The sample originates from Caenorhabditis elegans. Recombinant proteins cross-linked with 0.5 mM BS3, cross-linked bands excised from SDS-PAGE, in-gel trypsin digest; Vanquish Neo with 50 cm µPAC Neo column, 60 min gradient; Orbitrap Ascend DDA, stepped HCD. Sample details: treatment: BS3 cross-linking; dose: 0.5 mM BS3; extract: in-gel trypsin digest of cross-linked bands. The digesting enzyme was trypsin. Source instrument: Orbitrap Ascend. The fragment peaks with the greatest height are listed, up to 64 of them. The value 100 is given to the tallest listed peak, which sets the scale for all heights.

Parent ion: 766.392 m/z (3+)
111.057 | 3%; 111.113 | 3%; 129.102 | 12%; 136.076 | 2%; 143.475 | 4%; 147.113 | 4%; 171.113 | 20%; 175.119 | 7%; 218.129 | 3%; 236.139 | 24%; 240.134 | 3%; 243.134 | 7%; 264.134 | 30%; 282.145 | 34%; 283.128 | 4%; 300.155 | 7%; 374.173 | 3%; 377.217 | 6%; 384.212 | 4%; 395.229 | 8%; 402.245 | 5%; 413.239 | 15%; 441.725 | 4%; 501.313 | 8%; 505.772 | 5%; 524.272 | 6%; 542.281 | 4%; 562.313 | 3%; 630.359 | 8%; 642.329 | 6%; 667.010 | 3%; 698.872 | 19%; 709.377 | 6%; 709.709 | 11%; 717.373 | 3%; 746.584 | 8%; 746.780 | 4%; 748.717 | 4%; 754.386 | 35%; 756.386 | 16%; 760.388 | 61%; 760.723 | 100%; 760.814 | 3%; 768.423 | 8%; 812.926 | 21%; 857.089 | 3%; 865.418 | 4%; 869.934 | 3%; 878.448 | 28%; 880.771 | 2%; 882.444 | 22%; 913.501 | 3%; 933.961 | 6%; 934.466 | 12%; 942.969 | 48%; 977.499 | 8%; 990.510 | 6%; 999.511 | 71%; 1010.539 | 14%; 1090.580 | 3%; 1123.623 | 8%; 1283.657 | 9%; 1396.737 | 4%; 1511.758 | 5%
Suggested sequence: EK[Acetyl]IEMLDLC[Carbamidomethyl]LKDHEVNIR
Confidence: 55%
Alternatives: [Acetyl]-EKIEMLDLC[Carbamidomethyl]LKDHEVNIR - 35%
The site of the modification is ambiguous.
From protein: Condensin complex subunit capg-1 (capg-1, G5EFJ4)
Position in protein: 339-356
Taxon: Caenorhabditis elegans
Peak labels, assuming the first:
175.119  y1
402.245  y3
501.313  y4
630.359  y5
384.212  y6 2+
882.444  y7
441.725  y7 2+
1010.539  y8
505.772  y8 2+
1123.623  y9
562.313  y9 2+
1283.657  y10
642.329  y10 2+
1396.737  y11
698.872  y11 2+
1511.758  y12
756.386  y12 2+
812.926  y13 2+
878.448  y14 2+
942.969  y15 2+
999.511  y16 2+
300.155  b2
413.239  b3
542.281  b4
865.418  y7-NH3
869.934  y14-NH3 2+
933.961  y15-H2O 2+
990.510  y16-H2O 2+
282.145  b2-H2O
283.128  b2-NH3
395.229  b3-H2O
524.272  b4-H2O
760.388  prec-H2O 3+
760.723  prec-NH3 3+
243.134  IE internal
374.173  IEM internal
934.466  y15-H2O 2+ isotope